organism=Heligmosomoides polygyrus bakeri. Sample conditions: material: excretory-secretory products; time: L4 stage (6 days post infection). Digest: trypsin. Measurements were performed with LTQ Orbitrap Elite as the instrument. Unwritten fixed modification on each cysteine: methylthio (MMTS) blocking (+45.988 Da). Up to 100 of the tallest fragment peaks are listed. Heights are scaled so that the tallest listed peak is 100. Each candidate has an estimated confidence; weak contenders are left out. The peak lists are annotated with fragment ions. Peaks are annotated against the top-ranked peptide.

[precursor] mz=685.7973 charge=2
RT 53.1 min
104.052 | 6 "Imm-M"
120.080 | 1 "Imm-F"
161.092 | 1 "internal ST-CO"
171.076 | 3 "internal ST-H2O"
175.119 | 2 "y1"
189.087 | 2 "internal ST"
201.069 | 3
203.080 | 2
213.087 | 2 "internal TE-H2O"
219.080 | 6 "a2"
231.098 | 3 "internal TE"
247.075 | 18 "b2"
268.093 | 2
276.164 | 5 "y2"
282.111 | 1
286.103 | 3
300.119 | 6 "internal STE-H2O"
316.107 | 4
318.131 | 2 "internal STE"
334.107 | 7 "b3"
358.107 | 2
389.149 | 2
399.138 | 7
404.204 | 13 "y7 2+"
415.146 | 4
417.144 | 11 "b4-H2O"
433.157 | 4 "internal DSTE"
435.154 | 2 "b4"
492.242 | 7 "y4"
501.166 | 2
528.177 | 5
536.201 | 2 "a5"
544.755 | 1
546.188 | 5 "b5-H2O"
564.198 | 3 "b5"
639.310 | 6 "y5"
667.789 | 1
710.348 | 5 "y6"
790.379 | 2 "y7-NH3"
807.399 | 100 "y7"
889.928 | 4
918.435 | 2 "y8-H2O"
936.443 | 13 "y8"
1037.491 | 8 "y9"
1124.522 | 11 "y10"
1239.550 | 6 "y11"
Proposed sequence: MDSTEPAFSETR
Match confidence: 99%
Lower-ranked matches: none close
Formula: C56H87N15O23S
Theoretical neutral mass: 1369.5820 Da
Precursor error: -1.4 ppm
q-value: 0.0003